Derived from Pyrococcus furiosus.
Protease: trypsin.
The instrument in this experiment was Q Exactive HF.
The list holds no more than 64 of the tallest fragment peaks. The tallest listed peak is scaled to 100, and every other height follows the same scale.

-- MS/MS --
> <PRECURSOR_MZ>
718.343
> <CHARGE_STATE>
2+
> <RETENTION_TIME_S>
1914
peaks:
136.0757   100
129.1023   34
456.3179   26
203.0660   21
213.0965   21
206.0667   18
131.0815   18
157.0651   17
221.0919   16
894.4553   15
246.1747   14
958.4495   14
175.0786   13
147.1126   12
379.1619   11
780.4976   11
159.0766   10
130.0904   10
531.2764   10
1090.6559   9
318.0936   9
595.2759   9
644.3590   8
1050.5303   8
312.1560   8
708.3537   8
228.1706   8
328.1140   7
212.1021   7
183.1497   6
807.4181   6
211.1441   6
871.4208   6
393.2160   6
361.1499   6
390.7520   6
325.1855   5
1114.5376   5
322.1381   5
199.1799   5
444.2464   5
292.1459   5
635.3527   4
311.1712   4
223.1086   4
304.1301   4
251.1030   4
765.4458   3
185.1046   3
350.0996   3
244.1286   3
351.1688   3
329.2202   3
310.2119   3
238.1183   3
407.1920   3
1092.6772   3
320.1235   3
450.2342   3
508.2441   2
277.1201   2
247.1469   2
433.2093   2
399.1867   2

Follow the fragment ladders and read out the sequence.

Precursor: m/z 718.343; charge: 2+; neutral mass: 1434.671 Da.

Reading from the C-terminal end, the y series starts at water plus a proton (19.018):
y1 147.1126: +128.0948 = K
y3 393.2160: +246.1034 = maybe M(+15.99) + V; order not shown
y4 508.2441: +115.0281 = D
y5 595.2759: +87.0318 = S
y6 708.3537: +113.0778 = L/I
y7 871.4208: +163.0671 = Y
y8 958.4495: +87.0287 = S
y? 1114.5376: +156.0881 = maybe R, or G + V; order not shown
What remains between the final y ion and the whole peptide (MH+)? 321.14 = a stretch that the mass alone does not identify

b ladder, starting at 1.007 for a proton, read from the N-terminus:
b2 159.0766: +158.0693 = maybe A + S, or G + T; order not shown
b3 322.1381: +163.0615 = Y
b4 379.1619: +57.0238 = G

Between the cleavages of b 379.1619 and y 958.4495, by the precursor mass: 99.07 = V

These singly charged ions give only part of the sequence: [gap 158.0693]YGVSYLSD[gap 246.1034]K. Read L as L or I.

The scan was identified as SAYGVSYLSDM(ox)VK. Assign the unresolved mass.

158.0693 = SA (calculated 158.069)
246.1034 = M(ox)V (calculated 246.104)
The peptide's calculated mass is 1434.670 Da.

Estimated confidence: secure, 99%
Peak assignments:
y1-H2O: 129.1023
a2: 131.0815
imm. Y: 136.0757
y1: 147.1126
b2: 159.0766
y2-H2O: 228.1706
int GVS: 244.1286
b3-H2O: 304.1301
b3: 322.1381
y3-CH4SO: 329.2202
int SDM(ox): 350.0996
a4: 351.1688
b4-H2O: 361.1499
b4: 379.1619
y3: 393.2160
int YGVS: 407.1920
y4-CH4SO: 444.2464
y4: 508.2441
y5-CH4SO: 531.2764
y5: 595.2759
y6-CH4SO: 644.3590
y6: 708.3537
y7-CH4SO: 807.4181
y7: 871.4208
y8-CH4SO: 894.4553
y8: 958.4495
y10: 1114.5376